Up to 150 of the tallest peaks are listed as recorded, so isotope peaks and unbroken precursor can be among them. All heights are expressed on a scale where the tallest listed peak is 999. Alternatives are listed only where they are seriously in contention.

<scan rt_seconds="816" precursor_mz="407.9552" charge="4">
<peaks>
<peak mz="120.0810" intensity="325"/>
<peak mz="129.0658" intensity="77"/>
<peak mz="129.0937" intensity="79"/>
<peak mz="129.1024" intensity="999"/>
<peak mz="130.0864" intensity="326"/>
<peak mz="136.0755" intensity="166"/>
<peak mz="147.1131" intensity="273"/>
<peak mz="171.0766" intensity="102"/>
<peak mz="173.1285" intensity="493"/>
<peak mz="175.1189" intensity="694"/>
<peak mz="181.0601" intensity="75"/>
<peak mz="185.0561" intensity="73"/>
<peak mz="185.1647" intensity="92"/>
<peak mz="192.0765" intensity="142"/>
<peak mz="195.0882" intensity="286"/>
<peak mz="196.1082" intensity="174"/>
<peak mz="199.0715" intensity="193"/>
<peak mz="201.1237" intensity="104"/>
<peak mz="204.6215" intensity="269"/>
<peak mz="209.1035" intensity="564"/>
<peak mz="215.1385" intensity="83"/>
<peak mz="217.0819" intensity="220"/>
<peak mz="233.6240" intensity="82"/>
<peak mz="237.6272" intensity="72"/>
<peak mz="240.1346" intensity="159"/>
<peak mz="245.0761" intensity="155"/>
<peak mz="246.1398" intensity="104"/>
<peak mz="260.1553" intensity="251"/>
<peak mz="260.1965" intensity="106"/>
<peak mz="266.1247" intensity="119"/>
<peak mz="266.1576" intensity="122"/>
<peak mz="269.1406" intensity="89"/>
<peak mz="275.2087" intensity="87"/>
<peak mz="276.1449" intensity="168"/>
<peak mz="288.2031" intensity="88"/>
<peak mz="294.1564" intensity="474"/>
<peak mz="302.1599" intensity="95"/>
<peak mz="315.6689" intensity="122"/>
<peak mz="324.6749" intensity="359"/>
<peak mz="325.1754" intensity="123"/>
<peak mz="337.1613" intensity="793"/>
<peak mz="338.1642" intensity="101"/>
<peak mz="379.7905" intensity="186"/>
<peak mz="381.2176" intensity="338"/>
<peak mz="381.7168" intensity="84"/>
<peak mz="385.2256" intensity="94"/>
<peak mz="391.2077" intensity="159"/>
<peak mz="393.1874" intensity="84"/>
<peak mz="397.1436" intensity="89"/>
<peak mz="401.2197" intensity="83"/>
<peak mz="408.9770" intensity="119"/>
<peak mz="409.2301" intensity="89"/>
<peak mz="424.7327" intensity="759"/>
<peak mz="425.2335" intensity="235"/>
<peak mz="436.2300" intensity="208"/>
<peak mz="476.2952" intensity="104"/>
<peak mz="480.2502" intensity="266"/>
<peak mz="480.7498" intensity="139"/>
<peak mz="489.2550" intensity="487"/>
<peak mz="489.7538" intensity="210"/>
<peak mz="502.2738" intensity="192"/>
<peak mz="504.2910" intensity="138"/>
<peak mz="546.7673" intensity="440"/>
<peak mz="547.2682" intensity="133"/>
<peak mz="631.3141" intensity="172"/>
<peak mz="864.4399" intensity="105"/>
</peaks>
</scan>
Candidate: AHQVTDESLESTRR (99%)
Modifications: none
Elemental formula: C65H109N23O26
Monoisotopic mass: 1627.7914 Da
Cleavages seen: 10 of 13
Order not shown by the fragments: A1-H2, S11-R13
Fragment annotation: 337.1613 b3; 424.7327 y7 2+; 175.1189 y1; 209.1035 b2; 173.1285 VT-CO internal; 489.2550 y8 2+; 546.7673 y9 2+; 324.6749 y5 2+; 381.2176 y6 2+; 480.2502 y8-H2O 2+; 260.1553 y4 2+; 425.2335 y7 2+ iso1; 217.0819 TD internal; 489.7538 y8 2+ iso1; 436.2300 b4; 199.0715 TD-H2O internal; 502.2738 y4-NH3; 631.3141 y5-NH3; 245.0761 DE internal; 480.7498 y8-H2O 2+ iso1; 547.2682 y9 2+ iso1; 325.1754 y5 2+ iso1; 315.6689 y5-H2O 2+; 266.1247 HQ internal; 201.1237 VT internal; 338.1642 b3 iso1; 269.1406 b5 2+; 381.7168 y6 2+ iso1

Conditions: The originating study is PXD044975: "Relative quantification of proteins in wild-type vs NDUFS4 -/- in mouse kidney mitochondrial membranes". Sample source (organism): Mus musculus. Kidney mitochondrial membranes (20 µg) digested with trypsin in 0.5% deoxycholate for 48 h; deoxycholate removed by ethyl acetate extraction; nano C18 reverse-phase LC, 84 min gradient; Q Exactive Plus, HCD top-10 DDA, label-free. Conditions of this sample: material: kidney mitochondrial membranes; genotype: wild type; health: healthy; time: age 4-5 weeks. The enzyme used for digestion was trypsin. Tandem mass spectra were obtained by HCD.